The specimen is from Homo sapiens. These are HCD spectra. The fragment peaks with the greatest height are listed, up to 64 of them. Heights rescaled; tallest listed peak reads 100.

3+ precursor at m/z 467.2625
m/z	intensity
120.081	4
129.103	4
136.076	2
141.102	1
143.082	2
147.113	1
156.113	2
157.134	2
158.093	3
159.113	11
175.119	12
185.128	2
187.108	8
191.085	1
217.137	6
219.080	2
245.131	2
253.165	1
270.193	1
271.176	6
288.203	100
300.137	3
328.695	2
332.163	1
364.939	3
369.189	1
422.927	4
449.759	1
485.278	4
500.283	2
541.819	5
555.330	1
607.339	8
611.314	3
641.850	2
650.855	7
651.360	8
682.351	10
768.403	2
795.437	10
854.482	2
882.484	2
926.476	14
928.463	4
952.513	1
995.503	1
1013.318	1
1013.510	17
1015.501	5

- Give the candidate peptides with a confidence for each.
  * VSMIALERPDLR	0.99

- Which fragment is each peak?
  IA-28 internal at 157.134; y1-17 at 158.093; a2 at 159.113; y1 at 175.119; IA internal at 185.128; b2 at 187.108; SM-28 internal at 191.085; MI-28 internal at 217.137; SM internal at 219.080; MI internal at 245.131; y2-18 at 270.193; y2-17 at 271.176; y2 at 288.203; b3-18 at 300.137; y5^2 at 328.695; SMI internal at 332.163; RPD internal at 369.189; y7^2 at 449.759; y8^2 at 485.278; y4 at 500.283; y9^2 at 541.819; y10^2 at 607.339; y11-18^2 at 641.850; y11^2 at 650.855; y11^2 13C at 651.360; y6-17 at 768.403; b8-18 at 882.484; y8-17 at 952.513